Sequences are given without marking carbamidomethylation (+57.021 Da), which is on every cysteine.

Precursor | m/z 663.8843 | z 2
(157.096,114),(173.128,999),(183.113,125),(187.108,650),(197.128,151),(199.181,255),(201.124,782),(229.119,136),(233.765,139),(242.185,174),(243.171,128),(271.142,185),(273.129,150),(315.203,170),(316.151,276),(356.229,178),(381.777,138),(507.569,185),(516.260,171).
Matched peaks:
- 187.108: y2 +PA
- 315.203: y3 +K
- 201.124: b2 +SL
- 516.260: b5 +LDS
- 183.113: b2-H2O
- 173.128: a2
- 157.096: VG internal
- 229.119: LD internal
- 242.185: IK internal
- 271.142: VGN internal
- 316.151: LDS internal
- 356.229: NIK internal
Likeliest peptide: SLLDSLVGNIKPA, medium
Precursor neutral mass: 1325.754 Da

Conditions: The sample was prepared from Madurella mycetomatis. Conditions of this sample: strain: MM55; material: mycelia; treatment: iron limitation; time: 7 days; medium: iron-deplete yeast nitrogen base with glucose and glutamine, pH 6.5; extract: SDS lysate, FASP tryptic digest. Proteolysis: trypsin. Instrument: Q Exactive (fragmentation by HCD).